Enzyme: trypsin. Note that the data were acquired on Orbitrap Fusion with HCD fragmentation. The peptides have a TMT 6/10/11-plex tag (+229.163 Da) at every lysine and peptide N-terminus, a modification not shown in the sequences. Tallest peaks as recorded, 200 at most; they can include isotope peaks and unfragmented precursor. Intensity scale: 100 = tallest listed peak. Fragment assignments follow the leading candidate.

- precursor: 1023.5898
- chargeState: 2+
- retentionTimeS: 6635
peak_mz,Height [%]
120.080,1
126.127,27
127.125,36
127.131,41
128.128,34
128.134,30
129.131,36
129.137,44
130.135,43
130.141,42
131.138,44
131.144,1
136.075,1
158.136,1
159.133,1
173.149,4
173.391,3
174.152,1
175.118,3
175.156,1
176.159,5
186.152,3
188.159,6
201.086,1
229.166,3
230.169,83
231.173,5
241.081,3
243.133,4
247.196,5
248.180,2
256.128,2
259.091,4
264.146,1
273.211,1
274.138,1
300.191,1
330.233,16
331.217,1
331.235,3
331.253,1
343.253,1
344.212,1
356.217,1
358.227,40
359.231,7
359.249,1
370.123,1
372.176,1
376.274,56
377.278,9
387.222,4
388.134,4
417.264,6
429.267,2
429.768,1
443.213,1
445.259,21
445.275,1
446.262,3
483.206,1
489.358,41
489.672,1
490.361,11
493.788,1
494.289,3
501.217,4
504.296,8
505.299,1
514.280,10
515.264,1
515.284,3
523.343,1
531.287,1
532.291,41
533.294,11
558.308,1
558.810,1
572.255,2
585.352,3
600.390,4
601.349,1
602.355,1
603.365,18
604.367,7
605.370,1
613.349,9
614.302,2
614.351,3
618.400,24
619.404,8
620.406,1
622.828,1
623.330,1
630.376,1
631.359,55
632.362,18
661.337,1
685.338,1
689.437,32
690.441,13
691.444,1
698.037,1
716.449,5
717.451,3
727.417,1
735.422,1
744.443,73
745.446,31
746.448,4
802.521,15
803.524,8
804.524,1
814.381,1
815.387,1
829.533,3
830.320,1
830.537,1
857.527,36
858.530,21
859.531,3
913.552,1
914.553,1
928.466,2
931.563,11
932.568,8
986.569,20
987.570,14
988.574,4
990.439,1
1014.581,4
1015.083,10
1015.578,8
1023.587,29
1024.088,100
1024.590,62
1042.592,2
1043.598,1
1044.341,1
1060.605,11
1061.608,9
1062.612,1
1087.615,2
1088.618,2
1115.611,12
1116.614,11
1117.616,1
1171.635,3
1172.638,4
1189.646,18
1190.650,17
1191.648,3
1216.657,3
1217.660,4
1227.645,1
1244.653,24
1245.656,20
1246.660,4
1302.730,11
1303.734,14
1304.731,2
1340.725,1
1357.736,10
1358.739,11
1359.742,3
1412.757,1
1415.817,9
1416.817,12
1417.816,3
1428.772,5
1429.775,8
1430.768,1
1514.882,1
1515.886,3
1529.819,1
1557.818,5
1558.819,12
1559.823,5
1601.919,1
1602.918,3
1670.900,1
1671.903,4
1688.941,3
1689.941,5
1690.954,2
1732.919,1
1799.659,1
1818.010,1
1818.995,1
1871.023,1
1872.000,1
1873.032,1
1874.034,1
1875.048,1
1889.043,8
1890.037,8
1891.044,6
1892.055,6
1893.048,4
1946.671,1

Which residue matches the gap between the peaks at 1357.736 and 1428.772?
The residue matching the gap of 71.036 is alanine (A), residue mass 71.037.

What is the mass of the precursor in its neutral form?
2045.165 Da, obtained as 2 × (m/z − 1.00728).

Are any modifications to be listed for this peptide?
No, none to report.

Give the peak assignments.
126.13 [reporter] | 127.13 [reporter] | 127.13 [reporter] | 128.13 [reporter] | 128.13 [reporter] | 129.13 [reporter] | 129.14 [reporter] | 130.14 [reporter] | 130.14 [reporter] | 131.14 [reporter] | 131.14 [reporter] | 201.09 [AE internal] | 230.17 [tag ion] | 231.17 [tag ion M+1] | 241.08 [EE-H2O internal] | 243.13 [IE internal] | 256.13 [SSV-H2O internal] | 259.09 [EE internal] | 274.14 [SSV internal] | 300.19 [SVL internal] | 330.23 [a1] | 331.24 [a1 M+1] | 356.22 [LIE internal] | 358.23 [b1] | 359.23 [b1 M+1] | 359.25 [y1-NH3] | 370.12 [EEE-H2O internal] | 372.18 [IEE internal] | 376.27 [y1] | 377.28 [y1 M+1] | 387.22 [SSVL internal] | 388.13 [EEE internal] | 417.26 [a2] | 443.21 [EEIA internal] | 445.26 [b2] | 446.26 [b2 M+1] | 489.36 [y2] | 490.36 [y2 M+1] | 501.22 [IEEE internal] | 504.30 [a3] | 505.30 [a3 M+1] | 514.28 [b3-H2O] | 515.26 [b3-NH3] | 515.28 [b3-H2O M+1] | 532.29 [b3] | 533.29 [b3 M+1] | 600.39 [y3-H2O] | 603.37 [a4] | 604.37 [a4 M+1] | 605.37 [a4 M+2] | 613.35 [b4-H2O] | 614.35 [b4-H2O M+1] | 618.40 [y3] | 619.40 [y3 M+1] | 620.41 [y3 M+2] | 631.36 [b4] | 632.36 [b4 M+1] | 689.44 [y4] | 690.44 [y4 M+1] | 691.44 [y4 M+2] | 716.45 [a5] | 717.45 [a5 M+1] | 727.42 [b5-NH3] | 744.44 [b5] | 745.45 [b5 M+1] | 746.45 [b5 M+2] | 802.52 [y5] | 803.52 [y5 M+1] | 804.52 [y5 M+2] | 829.53 [a6] | 830.54 [a6 M+1] | 857.53 [b6] | 858.53 [b6 M+1] | 859.53 [b6 M+2] | 913.55 [y6-H2O] | 914.55 [y6-H2O M+1] | 931.56 [y6] | 932.57 [y6 M+1] | 986.57 [b7] | 987.57 [b7 M+1] | 988.57 [b7 M+2] | 1014.58 [precursor-H2O++] | 1015.08 [precursor-NH3++] | 1015.58 [precursor-NH3++ M+1] | 1023.59 [precursor++] | 1042.59 [y7-H2O] | 1043.60 [y7-H2O M+1] | 1060.61 [y7] | 1061.61 [y7 M+1] | 1062.61 [y7 M+2] | 1087.62 [a8] | 1088.62 [a8 M+1] | 1115.61 [b8] | 1116.61 [b8 M+1] | 1117.62 [b8 M+2] | 1171.64 [y8-H2O] | 1189.65 [y8] | 1190.65 [y8 M+1] | 1191.65 [y8 M+2] | 1216.66 [a9] | 1217.66 [a9 M+1] | 1244.65 [b9] | 1245.66 [b9 M+1] | 1246.66 [b9 M+2] | 1302.73 [y9] | 1303.73 [y9 M+1] | 1304.73 [y9 M+2] | 1357.74 [b10] | 1358.74 [b10 M+1] | 1359.74 [b10 M+2] | 1415.82 [y10] | 1416.82 [y10 M+1] | 1417.82 [y10 M+2] | 1428.77 [b11] | 1429.78 [b11 M+1] | 1430.77 [b11 M+2] | 1514.88 [y11] | 1529.82 [a12] | 1557.82 [b12] | 1601.92 [y12] | 1670.90 [b13] | 1688.94 [y13] | 1689.94 [y13 M+1] | 1690.95 [y13 M+2]

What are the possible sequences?
1. QSSVLIEEEIAEIK [0.99]

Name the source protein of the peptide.
Nuclear autoantigenic sperm protein homolog (Nasp, Q9I7K6), residues 351 to 364.

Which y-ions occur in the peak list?
y1, y2, y3, y4, y5, y6, y7, y8, y9, y10, y11, y12 and y13.

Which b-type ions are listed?
b1, b2, b3, b4, b5, b6, b7, b8, b9, b10, b11, b12 and b13.

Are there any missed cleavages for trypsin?
None were missed.